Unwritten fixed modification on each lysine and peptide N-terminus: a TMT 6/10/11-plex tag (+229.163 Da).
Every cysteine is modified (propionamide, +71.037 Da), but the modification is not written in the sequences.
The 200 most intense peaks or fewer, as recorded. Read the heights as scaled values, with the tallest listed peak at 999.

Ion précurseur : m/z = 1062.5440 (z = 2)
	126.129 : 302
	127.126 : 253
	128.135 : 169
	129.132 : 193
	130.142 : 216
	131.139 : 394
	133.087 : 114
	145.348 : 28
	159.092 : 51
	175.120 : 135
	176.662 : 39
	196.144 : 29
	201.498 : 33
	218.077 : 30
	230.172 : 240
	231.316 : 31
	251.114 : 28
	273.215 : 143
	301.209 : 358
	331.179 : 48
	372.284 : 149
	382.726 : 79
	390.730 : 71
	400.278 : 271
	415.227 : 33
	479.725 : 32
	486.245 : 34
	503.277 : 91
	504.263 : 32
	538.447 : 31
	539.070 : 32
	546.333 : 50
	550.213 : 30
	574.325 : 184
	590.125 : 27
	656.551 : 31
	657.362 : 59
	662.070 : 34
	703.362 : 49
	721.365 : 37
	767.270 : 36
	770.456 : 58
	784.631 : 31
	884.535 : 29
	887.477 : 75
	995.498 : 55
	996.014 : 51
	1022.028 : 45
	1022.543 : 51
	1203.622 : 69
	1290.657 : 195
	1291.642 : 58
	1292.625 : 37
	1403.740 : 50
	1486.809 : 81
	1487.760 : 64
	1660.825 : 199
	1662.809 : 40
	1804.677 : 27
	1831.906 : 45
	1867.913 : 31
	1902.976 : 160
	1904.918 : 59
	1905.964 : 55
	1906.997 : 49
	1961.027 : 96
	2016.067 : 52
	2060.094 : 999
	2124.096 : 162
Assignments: 175.120 (y1), 503.277 (y4), 703.362 (y6), 887.477 (y8), 1203.622 (y11), 1290.657 (y12), 1403.740 (y13), 301.209 (b1), 400.278 (b2), 574.325 (b3), 721.365 (b4), 486.245 (y4-17), 1660.825 (y15-64), 657.362 (b4-64), 1291.642 (b10-17), 273.215 (a1), 372.284 (a2), 546.333 (a3), 2124.096 (precursor), 159.092 (imm(W)), 230.172 (intact tag), 126.129 (reporter ion), 127.126 (reporter ion), 128.135 (reporter ion), 129.132 (reporter ion), 130.142 (reporter ion), 131.139 (reporter ion)
Top candidate: AVCM(ox)LSNTTAIAEAWAR (99%)
Intensity explained: 59%
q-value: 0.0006

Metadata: The specimen is from Mus musculus. The sample: material: brain myelin; mixed conditions: wild type and FA2H knockout at 6, 13 and 17 months. Protease used: trypsin. The instrument was LTQ Orbitrap Velos. Fragment m/z values are singly charged equivalents where a charge could be assigned, and as recorded otherwise.